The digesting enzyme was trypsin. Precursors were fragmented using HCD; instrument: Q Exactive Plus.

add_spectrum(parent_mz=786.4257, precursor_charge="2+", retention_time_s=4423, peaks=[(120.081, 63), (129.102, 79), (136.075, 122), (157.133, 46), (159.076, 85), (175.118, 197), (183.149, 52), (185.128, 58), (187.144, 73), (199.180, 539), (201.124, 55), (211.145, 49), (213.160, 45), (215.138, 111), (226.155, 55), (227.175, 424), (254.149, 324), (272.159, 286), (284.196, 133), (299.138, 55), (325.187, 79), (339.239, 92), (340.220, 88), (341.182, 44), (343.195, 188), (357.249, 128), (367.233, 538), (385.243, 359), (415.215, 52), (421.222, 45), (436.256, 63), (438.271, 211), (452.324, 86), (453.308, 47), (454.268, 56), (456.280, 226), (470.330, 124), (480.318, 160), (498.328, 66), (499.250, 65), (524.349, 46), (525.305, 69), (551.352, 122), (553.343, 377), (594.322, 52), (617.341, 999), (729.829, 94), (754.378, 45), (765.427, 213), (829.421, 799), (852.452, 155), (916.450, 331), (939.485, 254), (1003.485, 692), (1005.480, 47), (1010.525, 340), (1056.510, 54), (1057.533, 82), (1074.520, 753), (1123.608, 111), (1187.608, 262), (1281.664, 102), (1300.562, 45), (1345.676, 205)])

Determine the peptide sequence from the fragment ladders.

Precursor m/z 786.4257 at 2+ works out to 1570.837 Da neutral mass.

For the y series, read from the C-terminus and start from water plus a proton (19.018):
y1 175.118: +156.100 = R
y3 421.222: +246.104 = a gap that fits M(+15.99) + V (order open)
y5 617.341: +196.119 = a gap that fits P + V (order open)
y7 829.421: +212.080 = a gap that fits D + P (order open)
y8 916.450: +87.029 = S
y9 1003.485: +87.035 = S
y10 1074.520: +71.035 = A
y11 1187.608: +113.088 = L/I
y13 1345.676: +158.068 = a gap that fits A + S, or G + T (order open)
From the last y ion to the whole peptide (MH+): 226.17 = possibly L/I + L/I

b-ion ladder, read starting at the N-terminus, from a single proton (1.007):
b2 227.175: +226.168 = possibly L/I + L/I
b3 284.196: +57.021 = G
b4 385.243: +101.047 = T
b5 498.328: +113.085 = L/I

The steps fix {226.168}GTLASS{212.080}{196.119}{246.104}R, where a mass stands for residues that they leave open. Each L may be isoleucine.

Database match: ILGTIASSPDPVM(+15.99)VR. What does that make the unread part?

The gap of 226.168 is IL, calculated 226.168.
The gap of 212.080 is PD, calculated 212.080.
The gap of 196.119 is PV, calculated 196.121.
The gap of 246.104 is M(+15.99)V, calculated 246.104.
Calculated mass 1570.839 Da; observed 1570.837 Da.

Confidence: very strong, 99%
Matched peaks: y1 (175.118); y3 (421.222); y5 (617.341); y7 (829.421); y7^2 (415.215); y8 (916.450); y9 (1003.485); y10 (1074.520); y11 (1187.608); y13 (1345.676); b2 (227.175); b3 (284.196); b4 (385.243); b5 (498.328); y5-64 (553.343); y7-64 (765.427); y8-64 (852.452); y9-64 (939.485); y10-64 (1010.525); y10-18 (1056.510); y11-64 (1123.608); b4-18 (367.233); b5-18 (480.318); b6-18 (551.352); a2 (199.180); a4 (357.249); a5 (470.330); IA-28 internal (157.133); GT internal (159.076); IA internal (185.128); TI-28 internal (187.144); TI internal (215.138); LGT-18 internal (254.149); LGT internal (272.159); GTIA internal (343.195)